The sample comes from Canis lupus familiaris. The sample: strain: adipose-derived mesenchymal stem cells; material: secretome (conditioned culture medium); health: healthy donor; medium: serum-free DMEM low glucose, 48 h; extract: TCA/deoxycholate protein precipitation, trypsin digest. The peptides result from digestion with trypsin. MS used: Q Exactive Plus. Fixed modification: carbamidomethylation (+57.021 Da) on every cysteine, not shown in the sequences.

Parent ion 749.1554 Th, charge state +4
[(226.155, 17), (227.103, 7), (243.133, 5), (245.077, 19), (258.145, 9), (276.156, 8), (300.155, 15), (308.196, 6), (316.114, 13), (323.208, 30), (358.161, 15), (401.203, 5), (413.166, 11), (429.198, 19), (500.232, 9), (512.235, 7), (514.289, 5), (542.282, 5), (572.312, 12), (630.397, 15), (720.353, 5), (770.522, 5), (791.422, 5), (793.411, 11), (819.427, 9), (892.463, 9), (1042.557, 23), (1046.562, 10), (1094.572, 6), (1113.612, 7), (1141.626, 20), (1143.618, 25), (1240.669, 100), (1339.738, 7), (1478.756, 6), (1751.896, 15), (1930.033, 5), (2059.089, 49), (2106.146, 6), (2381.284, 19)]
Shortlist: {"LADELAPPKPPLPEGEVPPPRPPPPEEK": "90%"}
Modified residues: none; Elemental formula: C138H217N33O41; Theoretical neutral mass: 2992.5910 Da; Species: Canis lupus; Observed mass: 2992.592 Da; Order not fixed by the main ion series: L1-D3, P7-K9, P10-L12, P13-V17, P20-R21, P22-E26, E27-K28
Ion assignments: y(11) = 1240.669, y(19) = 2059.089, int. PPK = 323.208, y(10) = 1143.618, b(4) = 429.198, y(22) = 2381.284, int. DE = 245.077, int. PK = 226.155, b(3) = 300.155, y(16) = 1751.896, int. DEL = 358.161, int. PPKPPL = 630.397, int. ADE = 316.114, y(10)(2+) = 572.312, y(7) = 793.411, int. PEGE = 413.166, y(9) = 1046.562, y(2)-H2O = 258.145, b(16)-NH3(2+) = 819.427, y(2) = 276.156, int. PE = 227.103, int. PEGEV = 512.235, int. PPL = 308.196, b(5) = 542.282, a(4) = 401.203, b(19)-H2O = 1930.033, a(5) = 514.289, int. EL = 243.133